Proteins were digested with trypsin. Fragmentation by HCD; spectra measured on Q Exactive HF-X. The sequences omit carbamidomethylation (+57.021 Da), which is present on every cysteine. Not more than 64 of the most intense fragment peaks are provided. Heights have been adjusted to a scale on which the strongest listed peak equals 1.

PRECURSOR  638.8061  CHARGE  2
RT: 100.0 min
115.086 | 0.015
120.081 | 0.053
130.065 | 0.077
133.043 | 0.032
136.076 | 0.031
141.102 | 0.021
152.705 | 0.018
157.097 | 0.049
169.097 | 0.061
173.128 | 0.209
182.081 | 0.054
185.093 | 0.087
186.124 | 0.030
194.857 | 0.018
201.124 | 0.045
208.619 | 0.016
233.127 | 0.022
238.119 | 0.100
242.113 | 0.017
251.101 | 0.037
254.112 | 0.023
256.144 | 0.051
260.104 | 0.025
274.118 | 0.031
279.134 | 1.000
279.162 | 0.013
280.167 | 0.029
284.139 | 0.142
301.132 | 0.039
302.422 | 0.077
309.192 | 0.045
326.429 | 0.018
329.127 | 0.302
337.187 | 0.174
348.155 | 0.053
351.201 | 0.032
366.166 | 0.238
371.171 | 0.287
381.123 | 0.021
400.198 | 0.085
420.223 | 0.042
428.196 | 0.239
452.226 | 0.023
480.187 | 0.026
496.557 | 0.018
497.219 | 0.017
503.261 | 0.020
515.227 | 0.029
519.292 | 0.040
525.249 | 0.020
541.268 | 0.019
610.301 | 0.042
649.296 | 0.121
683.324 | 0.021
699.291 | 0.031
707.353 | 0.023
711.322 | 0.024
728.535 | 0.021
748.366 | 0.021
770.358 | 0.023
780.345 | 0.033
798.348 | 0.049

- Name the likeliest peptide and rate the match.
  SIPACVPWSPY 0.99

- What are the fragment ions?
  imm(C(cam))	133.04
imm(Y)	136.08
internal PA-CO	141.10
internal SP-CO	157.10
internal PA	169.10
a2	173.13
y1	182.08
internal SP	185.09
b2	201.12
internal PW-CO	256.14
internal CV	260.10
internal WS	274.12
y2	279.13
b3-H2O	280.17
internal PW	284.14
internal PAC	329.13
y3-H2O	348.16
b4-H2O	351.20
y3	366.17
internal PWS	371.17
internal PACV	428.20
internal PACVP	525.25
b6-H2O	610.30
y5	649.30
b7-H2O	707.35
y6	748.37

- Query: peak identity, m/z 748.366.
  m/z 748.366 represents y6, namely the last 6 residues (VPWSPY), charge 1+.

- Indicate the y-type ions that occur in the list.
  y1, y2, y3, y5 and y6.

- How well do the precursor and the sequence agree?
  The calculated m/z is 638.8052, so the error is +1.4 ppm.